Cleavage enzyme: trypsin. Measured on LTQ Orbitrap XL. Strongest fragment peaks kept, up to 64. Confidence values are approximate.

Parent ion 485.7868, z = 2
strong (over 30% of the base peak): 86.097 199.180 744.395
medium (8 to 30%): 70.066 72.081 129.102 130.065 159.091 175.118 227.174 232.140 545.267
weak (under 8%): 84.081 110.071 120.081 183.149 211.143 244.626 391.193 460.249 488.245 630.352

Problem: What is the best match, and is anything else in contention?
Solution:
1. LINGLLDGR 0.99

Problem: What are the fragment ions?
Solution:
- immonium L/I, 86.097
- y1, 175.118
- a2, 199.180
- b2, 227.174
- y2, 232.140
- y4, 460.249
- y6, 630.352
- y7, 744.395